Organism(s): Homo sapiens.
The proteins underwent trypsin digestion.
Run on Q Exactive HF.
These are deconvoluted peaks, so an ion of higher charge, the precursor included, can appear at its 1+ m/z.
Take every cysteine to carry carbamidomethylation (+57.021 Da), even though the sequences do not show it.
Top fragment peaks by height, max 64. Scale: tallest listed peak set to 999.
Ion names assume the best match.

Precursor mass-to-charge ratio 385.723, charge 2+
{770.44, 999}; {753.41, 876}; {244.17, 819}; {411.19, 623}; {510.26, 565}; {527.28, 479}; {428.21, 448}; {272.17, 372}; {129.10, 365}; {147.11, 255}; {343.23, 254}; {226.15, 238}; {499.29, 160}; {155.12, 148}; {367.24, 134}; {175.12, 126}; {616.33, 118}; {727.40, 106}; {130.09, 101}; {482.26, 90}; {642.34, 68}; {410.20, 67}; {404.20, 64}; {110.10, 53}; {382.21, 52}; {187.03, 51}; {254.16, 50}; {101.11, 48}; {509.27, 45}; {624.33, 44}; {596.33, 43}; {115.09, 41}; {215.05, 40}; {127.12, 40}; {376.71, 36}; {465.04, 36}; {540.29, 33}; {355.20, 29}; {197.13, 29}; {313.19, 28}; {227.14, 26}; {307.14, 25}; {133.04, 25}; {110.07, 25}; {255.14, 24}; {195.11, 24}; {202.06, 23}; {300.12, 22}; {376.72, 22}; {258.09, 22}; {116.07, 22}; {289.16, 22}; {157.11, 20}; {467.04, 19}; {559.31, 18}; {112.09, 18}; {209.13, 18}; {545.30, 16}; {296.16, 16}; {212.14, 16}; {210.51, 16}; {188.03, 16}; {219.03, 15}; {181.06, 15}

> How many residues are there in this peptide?
Peptide length = 7 residues.

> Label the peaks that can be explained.
101.11: imm. K, 127.12: a1, 129.10: y1-H2O, 130.09: y1-NH3, 147.11: y1, 155.12: b1, 195.11: b2-NH3, 197.13: int VP, 212.14: b2, 226.15: y2-H2O, 227.14: y2-NH3, 244.17: y2, 296.16: b3-NH3, 313.19: b3, 343.23: y3, 376.72: precursor-H2O 2+, 410.20: b4-H2O, 411.19: b4-NH3, 428.21: b4, 499.29: a5, 509.27: b5-H2O, 510.26: b5-NH3, 527.28: b5, 559.31: y5, 616.33: y6, 624.33: b6, 770.44: precursor

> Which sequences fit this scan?
- (+26.02)-KGTDVPK, 0.90

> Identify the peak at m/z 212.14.
mz=212.14; ion=b2; description=the first 2 residues (KG), charge 1+

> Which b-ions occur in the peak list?
b1, b2, b3, b4, b5 and b6.

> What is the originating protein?
Annexin A2 (ANXA2, P07355), residues 206 to 212 (not unique: other genes encoding it, 1).

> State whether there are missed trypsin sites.
1: after K1.